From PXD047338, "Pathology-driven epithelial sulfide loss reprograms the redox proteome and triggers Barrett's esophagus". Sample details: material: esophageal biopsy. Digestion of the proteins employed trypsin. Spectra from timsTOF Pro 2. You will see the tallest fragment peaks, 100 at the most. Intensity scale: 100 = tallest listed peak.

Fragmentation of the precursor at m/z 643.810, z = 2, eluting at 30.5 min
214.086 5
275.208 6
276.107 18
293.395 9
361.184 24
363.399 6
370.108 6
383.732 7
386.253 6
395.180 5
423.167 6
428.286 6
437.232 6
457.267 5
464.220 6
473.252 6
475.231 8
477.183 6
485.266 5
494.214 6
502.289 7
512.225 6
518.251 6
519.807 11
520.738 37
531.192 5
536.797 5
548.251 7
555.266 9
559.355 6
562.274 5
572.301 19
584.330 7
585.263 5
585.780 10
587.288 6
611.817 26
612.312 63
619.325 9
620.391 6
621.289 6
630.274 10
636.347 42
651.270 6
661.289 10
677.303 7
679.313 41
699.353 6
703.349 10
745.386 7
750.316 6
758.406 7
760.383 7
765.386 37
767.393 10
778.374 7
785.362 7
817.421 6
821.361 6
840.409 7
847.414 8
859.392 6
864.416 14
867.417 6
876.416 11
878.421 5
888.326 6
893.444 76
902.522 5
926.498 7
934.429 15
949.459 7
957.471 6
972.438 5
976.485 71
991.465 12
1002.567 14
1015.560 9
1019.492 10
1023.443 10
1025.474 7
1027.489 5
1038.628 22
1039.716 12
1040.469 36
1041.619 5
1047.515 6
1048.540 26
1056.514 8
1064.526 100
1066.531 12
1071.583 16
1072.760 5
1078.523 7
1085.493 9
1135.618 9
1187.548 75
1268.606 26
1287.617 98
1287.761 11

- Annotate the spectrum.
  361.18 y3 +EGR, 636.35 y5 +FK, 765.39 y6 +E, 893.44 y7 +Q, 1040.47 y8 +M[Oxidation], 520.74 y8^2+, 1187.55 y9 +F, 651.27 b5, 619.33 y5-NH3, 876.42 y7-NH3, 976.49 y8-CH4SO, 1023.44 y8-NH3, 512.23 y8-NH3^2+, 585.26 y9-H2O^2+, 548.25 b9-NH3^2+, 423.17 int. FM[Oxidation]Q

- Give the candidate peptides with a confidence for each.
  VFM[Oxidation]QEFKEGR (0.99)

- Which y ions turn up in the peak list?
  y3, y5, y6, y7, y8 and y9.